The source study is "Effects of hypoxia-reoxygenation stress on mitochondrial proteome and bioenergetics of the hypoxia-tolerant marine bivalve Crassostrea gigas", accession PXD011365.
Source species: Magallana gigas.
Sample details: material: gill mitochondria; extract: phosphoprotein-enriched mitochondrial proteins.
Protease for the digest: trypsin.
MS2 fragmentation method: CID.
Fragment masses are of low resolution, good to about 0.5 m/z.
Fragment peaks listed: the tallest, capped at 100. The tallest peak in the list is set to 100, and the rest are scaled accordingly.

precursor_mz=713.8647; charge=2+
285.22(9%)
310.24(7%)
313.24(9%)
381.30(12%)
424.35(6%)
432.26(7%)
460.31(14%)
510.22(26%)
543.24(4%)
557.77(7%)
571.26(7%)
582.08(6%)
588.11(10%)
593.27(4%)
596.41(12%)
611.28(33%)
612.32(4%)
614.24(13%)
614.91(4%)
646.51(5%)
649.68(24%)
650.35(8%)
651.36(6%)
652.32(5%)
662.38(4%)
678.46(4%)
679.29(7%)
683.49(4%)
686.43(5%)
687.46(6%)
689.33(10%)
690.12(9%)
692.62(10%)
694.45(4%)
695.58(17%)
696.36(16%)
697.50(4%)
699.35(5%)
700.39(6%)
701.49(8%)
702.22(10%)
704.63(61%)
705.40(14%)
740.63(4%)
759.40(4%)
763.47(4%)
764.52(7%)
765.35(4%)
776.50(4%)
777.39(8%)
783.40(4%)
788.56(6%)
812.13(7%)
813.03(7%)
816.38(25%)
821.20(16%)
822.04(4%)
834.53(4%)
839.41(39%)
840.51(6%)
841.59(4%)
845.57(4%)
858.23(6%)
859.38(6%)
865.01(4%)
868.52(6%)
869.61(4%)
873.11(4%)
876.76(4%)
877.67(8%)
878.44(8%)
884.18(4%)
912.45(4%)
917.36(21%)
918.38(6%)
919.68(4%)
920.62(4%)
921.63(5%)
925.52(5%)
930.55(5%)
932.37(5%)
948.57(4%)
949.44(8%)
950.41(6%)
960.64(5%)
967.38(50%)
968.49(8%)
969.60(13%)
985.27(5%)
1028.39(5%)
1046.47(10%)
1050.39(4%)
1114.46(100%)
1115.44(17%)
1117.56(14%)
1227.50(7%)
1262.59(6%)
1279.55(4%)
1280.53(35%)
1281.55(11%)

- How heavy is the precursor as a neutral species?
  1425.715 Da, i.e. (m/z − 1.00728) × 2.

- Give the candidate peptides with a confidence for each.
  GAAIFQEVTEAYK 0.99

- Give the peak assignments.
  {"1114.46": "y9+", "704.63": "parent-H2O++", "967.38": "y8+", "839.41": "y7+", "1280.53": "b12+", "611.28": "y5+", "510.22": "y4+", "816.38": "b8+", "917.36": "b9+", "1115.44": "y9+ isotope", "1117.56": "b11+", "460.31": "b5+", "614.24": "y10++", "381.30": "y3+", "1046.47": "b10+", "689.33": "a7+", "285.22": "a4+", "313.24": "b4+", "968.49": "y8+ isotope", "949.44": "y8-H2O+", "432.26": "a5+", "1227.50": "y10+", "310.24": "y2+", "571.26": "b6-NH3+", "918.38": "b9+ isotope", "840.51": "y7+ isotope", "1262.59": "b12-H2O+", "700.39": "b7-NH3+", "1028.39": "b10-H2O+", "699.35": "b7-H2O+", "612.32": "y5+ isotope", "593.27": "y5-H2O+"}